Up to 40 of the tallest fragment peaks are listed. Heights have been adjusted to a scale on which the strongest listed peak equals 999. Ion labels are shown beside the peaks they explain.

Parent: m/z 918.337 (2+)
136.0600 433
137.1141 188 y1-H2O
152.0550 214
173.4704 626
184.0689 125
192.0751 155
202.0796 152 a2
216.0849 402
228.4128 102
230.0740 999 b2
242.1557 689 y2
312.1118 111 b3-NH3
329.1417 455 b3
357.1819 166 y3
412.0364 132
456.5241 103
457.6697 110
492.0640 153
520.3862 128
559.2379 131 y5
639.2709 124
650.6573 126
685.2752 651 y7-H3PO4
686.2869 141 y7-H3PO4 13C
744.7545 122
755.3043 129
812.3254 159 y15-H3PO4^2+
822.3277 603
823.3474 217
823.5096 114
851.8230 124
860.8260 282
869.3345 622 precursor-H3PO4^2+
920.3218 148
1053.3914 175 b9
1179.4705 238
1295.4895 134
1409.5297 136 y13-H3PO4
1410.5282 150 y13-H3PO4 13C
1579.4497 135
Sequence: NDVDDEEVHGS[Phospho]SDDSK[Label:13C(6)15N(2)] (good, 95%); or NDVDDEEVHGSS[Phospho]DDSK[Label:13C(6)15N(2)] (speculative, 5%)
Modified residues: phosphorylation on S11 and a heavy SILAC label on K16
Elemental formula: C61[13C]6H103N18[15N]2O38P
Cleavages seen: 6 of 15

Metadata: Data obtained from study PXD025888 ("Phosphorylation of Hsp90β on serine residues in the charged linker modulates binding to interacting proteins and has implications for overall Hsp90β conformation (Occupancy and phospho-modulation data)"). Sample source (organism): Homo sapiens. Acquired on Orbitrap Fusion.